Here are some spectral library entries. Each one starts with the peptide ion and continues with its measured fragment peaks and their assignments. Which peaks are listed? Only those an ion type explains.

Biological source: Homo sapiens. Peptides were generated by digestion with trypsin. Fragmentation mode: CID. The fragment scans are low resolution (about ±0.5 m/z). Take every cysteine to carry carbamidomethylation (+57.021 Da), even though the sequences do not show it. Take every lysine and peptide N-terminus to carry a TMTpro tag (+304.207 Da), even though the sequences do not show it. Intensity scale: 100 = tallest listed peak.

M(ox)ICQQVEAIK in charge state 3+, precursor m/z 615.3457
mass: 451.3, height: 100, assignment: y1
mass: 540.8, height: 9, assignment: b6++
mass: 564.4, height: 47, assignment: y2
mass: 605.3, height: 20, assignment: b7++
mass: 635.4, height: 19, assignment: y3
mass: 641.3, height: 28, assignment: b8++
mass: 764.5, height: 6, assignment: y4
Match probability: 99%

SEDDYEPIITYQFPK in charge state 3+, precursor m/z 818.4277
mass: 451.3, height: 7, assignment: y1
mass: 548.4, height: 100, assignment: y2
mass: 549.3, height: 29, assignment: y2 M+1
mass: 627.3, height: 6, assignment: b8++
mass: 683.8, height: 9, assignment: b9++
mass: 695.5, height: 30, assignment: y3
mass: 696.4, height: 13, assignment: y3 M+1
mass: 725.3, height: 10, assignment: b10-H2O++
mass: 734.3, height: 12, assignment: b10++
mass: 805.5, height: 3, assignment: y4-H2O
mass: 806.8, height: 18, assignment: b11-H2O++
mass: 879.9, height: 3, assignment: b12++
mass: 953.9, height: 97, assignment: b13++
mass: 986.5, height: 4, assignment: y5
mass: 1043.4, height: 23, assignment: b6
mass: 1044.4, height: 12, assignment: b6 M+1
mass: 1087.6, height: 6, assignment: y6
mass: 1088.6, height: 4, assignment: y6 M+1
mass: 1253.6, height: 6, assignment: b8
mass: 1254.5, height: 4, assignment: b8 M+1
mass: 1366.7, height: 11, assignment: b9
mass: 1367.7, height: 11, assignment: b9 M+1
Match probability: 99%